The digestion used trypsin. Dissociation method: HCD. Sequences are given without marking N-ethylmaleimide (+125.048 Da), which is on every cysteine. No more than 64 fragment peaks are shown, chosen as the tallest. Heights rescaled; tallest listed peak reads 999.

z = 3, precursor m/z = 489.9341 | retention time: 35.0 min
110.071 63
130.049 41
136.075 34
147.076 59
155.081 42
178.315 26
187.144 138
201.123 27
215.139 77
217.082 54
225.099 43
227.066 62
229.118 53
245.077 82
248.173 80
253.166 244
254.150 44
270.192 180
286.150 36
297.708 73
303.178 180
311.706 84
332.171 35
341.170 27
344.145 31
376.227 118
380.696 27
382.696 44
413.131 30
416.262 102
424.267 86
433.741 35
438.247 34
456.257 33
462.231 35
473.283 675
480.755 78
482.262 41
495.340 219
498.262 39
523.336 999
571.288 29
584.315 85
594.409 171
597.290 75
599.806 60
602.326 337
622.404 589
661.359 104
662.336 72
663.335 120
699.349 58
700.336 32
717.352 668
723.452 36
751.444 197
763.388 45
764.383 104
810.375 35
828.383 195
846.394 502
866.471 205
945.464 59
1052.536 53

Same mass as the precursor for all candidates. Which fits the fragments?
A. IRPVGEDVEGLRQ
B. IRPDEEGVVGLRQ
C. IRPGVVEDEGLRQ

Choice C (IRPGVVEDEGLRQ).

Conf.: confident, 99%
Matched peaks: 130.049 y1-NH3, 147.076 y1, 155.081 PG internal, 201.123 VE-CO internal, 217.082 ED-CO internal, 227.066 ED-H2O internal, 229.118 VE internal, 245.077 ED internal, 253.166 b2-NH3, 254.150 PGV internal, 270.192 b2, 286.150 y2-NH3, 303.178 y2, 311.706 b6 2+, 344.145 VED internal, 376.227 b7 2+, 416.262 y3, 424.267 b4, 433.741 b8 2+, 456.257 y4-NH3, 473.283 y4, 482.262 PGVVE internal, 495.340 a5, 498.262 b9 2+, 523.336 b5, 584.315 y5-H2O, 594.409 a6, 597.290 PGVVED internal, 599.806 y11 2+, 602.326 y5, 622.404 b6, 661.359 b12 2+, 717.352 y6, 723.452 a7, 751.444 b7, 828.383 y7-H2O, 846.394 y7, 866.471 b8, 945.464 y8, 1052.536 b10